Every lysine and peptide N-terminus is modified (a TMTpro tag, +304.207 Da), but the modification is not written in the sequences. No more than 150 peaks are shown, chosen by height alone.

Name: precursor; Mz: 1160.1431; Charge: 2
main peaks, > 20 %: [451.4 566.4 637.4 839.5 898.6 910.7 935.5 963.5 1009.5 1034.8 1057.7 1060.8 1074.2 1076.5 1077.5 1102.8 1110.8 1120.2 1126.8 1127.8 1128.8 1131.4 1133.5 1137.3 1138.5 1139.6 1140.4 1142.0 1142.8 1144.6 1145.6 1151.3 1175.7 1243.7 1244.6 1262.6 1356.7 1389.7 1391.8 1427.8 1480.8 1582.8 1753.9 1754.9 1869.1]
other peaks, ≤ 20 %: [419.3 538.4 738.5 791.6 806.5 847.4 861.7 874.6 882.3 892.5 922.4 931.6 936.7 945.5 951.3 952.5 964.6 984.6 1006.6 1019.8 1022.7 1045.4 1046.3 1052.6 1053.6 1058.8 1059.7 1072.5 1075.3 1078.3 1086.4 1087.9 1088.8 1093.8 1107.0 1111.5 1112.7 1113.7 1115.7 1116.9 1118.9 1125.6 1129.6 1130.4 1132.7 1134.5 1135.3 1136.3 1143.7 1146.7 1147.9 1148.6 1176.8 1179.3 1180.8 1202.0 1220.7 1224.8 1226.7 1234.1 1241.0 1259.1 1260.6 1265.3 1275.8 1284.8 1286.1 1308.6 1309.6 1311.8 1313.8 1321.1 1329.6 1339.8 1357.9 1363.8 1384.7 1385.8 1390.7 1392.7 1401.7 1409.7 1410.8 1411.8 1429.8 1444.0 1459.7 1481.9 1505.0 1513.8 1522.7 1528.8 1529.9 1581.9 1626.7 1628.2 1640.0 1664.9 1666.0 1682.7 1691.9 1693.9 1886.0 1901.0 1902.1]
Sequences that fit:
1. NFPQTALVSFATTGEK, 99%
Mods: only the fixed ones | Chemical formula: C93[13C]14H169N21[15N]4O31 | Matched intensity: 41% | Bonds covered: 13 of 15 | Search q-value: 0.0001 | Protein: ER membrane protein complex subunit 1 (EMC1, Q8N766) | Residues: 315-330 | Protein's organism: Homo sapiens | Precursor neutral mass: 2318.272 Da | Residues whose order the peaks leave open: P3-Q4, G14-E15
Annotated peaks: 419.3 = b1; 451.4 = y1; 538.4 = a2; 566.4 = b2; 637.4 = y3; 738.5 = y4; 791.6 = b4; 839.5 = y5; 892.5 = b5; 910.7 = y6; 935.5 = a6; 945.5 = b6-H2O; 963.5 = b6; 964.6 = b6 iso1; 1057.7 = y7; 1058.8 = y7 iso1; 1076.5 = b7; 1077.5 = b7 iso1; 1144.6 = y8; 1145.6 = y8 iso1; 1151.3 = prec-H2O++; 1175.7 = b8; 1176.8 = b8 iso1; 1226.7 = y9-NH3; 1243.7 = y9; 1244.6 = y9 iso1; 1262.6 = b9; 1356.7 = y10; 1357.9 = y10 iso1; 1391.8 = b10-H2O; 1409.7 = b10; 1427.8 = y11; 1480.8 = b11; 1481.9 = b11 iso1; 1528.8 = y12; 1529.9 = y12 iso1; 1581.9 = b12; 1664.9 = b13-H2O; 1666.0 = b13-H2O iso1; 1753.9 = y14; 1754.9 = y14 iso1; 1869.1 = b15; 1901.0 = y15; 1902.1 = y15 iso1

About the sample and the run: Sample from Homo sapiens. Protease for the digest: trypsin. Acquisition details: instrument Orbitrap Fusion Lumos, fragmentation CID. Fragments were measured at unit resolution, so match them within 0.5 m/z.